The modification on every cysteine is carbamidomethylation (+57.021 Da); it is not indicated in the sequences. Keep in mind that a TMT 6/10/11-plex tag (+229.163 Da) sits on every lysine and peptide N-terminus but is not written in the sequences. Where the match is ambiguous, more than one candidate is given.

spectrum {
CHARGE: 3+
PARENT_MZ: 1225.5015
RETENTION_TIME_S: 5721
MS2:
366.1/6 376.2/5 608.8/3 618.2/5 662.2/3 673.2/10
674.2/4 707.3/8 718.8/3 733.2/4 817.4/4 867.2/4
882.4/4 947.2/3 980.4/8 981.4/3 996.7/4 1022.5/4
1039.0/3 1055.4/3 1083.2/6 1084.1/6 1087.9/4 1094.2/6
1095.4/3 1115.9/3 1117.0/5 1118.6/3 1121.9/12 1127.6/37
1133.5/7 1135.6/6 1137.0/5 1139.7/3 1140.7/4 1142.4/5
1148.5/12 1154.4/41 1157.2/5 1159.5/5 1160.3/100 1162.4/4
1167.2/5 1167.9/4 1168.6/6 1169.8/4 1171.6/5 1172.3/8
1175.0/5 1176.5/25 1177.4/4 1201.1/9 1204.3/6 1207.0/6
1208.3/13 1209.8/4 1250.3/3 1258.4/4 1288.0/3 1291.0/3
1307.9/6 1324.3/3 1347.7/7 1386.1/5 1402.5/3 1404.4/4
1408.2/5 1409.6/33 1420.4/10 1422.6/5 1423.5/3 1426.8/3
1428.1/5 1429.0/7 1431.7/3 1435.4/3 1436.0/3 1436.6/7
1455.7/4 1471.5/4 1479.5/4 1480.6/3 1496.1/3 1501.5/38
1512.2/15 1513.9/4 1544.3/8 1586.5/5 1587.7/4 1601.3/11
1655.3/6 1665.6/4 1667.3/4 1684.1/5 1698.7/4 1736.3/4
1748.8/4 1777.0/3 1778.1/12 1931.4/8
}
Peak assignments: 1127.6 -> y16-H3PO4++; 1176.5 -> y16++; 1208.3 -> b8; 1601.3 -> b24-H3PO4++; 980.4 -> b6; 707.3 -> b4; 1436.6 -> b10; 1137.0 -> b16++; 618.2 -> y3; 376.2 -> y1; 1422.6 -> b21-H3PO4++; 1586.5 -> y11-H3PO4; 1209.8 -> b18-H3PO4++; 1404.4 -> y20++; 1087.9 -> b16-H3PO4++; 733.2 -> y4; 882.4 -> b13-H3PO4++; 1471.5 -> b21++; 1587.7 -> y11-H3PO4 M+1; 981.4 -> b6 M+1; 1402.5 -> y9; 1435.4 -> y21-H3PO4++; 1291.0 -> y18++
Best match: HQIVCINNDLS[+79.9663]EEES[+79.9663]DDES[+79.9663]EEDEIK - fairly high, 95%
Modifications: phosphorylation on S11, phosphorylation on S15 and phosphorylation on S19; Chemical formula: C135[13C]8H229N34[15N]2O68P3S; Error: +3.2 ppm; Backbone bonds with an ion: 11 of 24; Protein match: Nucleoplasmin-3 (Npm3, Q9CPP0); Protein positions: 137-161; Taxon: Mus musculus; Precursor neutral mass: 3673.483 Da; Order not shown by the fragments: H1-V4, S11-D16, D17-E21, E23-I24

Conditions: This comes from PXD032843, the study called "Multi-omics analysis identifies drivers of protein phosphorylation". Source species: Mus musculus. The sample: strain: Collaborative Cross strains (mixed in multiplex); material: liver; treatment: fasted 6 hours; extract: Fe-NTA phosphopeptide enrichment; multiplexed samples: male and female mice of 58 Collaborative Cross strains plus pooled reference. Protease for the digest: trypsin. How were the ions fragmented? By CID. Fragment masses are of low resolution, good to about 0.5 m/z.